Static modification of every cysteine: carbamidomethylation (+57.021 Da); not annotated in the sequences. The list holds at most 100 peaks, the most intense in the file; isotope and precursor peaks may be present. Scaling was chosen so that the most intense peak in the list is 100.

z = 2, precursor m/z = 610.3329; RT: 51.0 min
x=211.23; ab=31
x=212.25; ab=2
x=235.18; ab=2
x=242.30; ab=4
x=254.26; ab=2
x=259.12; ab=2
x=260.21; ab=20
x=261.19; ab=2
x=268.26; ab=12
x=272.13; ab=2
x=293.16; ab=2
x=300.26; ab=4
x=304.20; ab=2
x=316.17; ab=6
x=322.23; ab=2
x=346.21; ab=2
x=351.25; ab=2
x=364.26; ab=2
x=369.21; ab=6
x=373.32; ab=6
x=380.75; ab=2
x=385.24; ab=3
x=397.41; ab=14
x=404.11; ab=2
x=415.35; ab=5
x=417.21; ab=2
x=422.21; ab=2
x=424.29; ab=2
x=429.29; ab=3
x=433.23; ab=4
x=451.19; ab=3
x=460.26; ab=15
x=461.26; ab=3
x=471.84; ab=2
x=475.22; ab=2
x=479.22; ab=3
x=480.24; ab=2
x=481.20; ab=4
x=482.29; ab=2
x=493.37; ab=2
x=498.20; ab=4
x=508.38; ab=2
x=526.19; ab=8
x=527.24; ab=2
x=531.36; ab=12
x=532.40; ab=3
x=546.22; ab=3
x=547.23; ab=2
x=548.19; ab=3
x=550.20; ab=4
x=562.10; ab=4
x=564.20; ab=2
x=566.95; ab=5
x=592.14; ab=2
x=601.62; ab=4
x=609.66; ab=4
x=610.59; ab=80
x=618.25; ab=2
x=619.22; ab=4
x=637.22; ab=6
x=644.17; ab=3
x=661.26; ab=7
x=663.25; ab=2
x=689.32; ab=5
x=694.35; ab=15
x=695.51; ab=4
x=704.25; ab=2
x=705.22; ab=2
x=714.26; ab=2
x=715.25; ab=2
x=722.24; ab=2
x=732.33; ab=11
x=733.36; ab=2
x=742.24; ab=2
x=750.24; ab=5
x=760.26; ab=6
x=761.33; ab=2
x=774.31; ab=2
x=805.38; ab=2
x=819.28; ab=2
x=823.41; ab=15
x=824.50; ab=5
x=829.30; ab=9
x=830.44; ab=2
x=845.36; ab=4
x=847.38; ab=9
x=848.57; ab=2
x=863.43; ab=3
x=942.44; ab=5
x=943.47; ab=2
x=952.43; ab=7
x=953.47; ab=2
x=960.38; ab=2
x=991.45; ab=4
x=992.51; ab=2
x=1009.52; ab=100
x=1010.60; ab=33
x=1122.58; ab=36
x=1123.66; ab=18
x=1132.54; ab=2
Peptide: PLGEEYASILK, 99%
PTMs: none | Precursor error: +1.3 ppm | Bonds covered: 9 of 10 | Protein: Oligopeptidase PepF (pepF, O31605) | Residues: 398-408 | Protein's organism: Bacillus subtilis
Ion assignments:
m/z 211.23: b_2
m/z 260.21: y_2
m/z 268.26: b_3
m/z 369.21: a_4
m/z 373.32: y_3
m/z 397.41: b_4
m/z 460.26: y_4
m/z 461.26: y_4+i
m/z 508.38: b_5-H2O
m/z 526.19: b_5
m/z 527.24: b_5+i
m/z 531.36: y_5
m/z 532.40: y_5+i
m/z 689.32: b_6
m/z 694.35: y_6
m/z 695.51: y_6+i
m/z 732.33: a_7
m/z 760.26: b_7
m/z 761.33: b_7+i
m/z 805.38: y_7-H2O
m/z 823.41: y_7
m/z 824.50: y_7+i
m/z 829.30: b_8-H2O
m/z 830.44: b_8-H2O+i
m/z 847.38: b_8
m/z 848.57: b_8+i
m/z 942.44: b_9-H2O
m/z 943.47: b_9-H2O+i
m/z 952.43: y_8
m/z 953.47: y_8+i
m/z 960.38: b_9
m/z 991.45: y_9-H2O
m/z 1009.52: y_9
m/z 1010.60: y_9+i
m/z 1122.58: y_10
m/z 1123.66: y_10+i

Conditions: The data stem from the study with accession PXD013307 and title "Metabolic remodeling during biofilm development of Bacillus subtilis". The specimen is from Bacillus subtilis subsp. subtilis NCIB 3610 = ATCC 6051 = DSM 10. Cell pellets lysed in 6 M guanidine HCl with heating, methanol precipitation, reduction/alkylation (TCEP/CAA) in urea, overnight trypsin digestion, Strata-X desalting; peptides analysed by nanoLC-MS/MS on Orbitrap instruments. Conditions of this sample: strain: NCIB 3610; material: pellicle biofilm cells; time: 28 h. The digest was prepared with trypsin. Fragmented using HCD. Fragment tolerance: 0.5 m/z.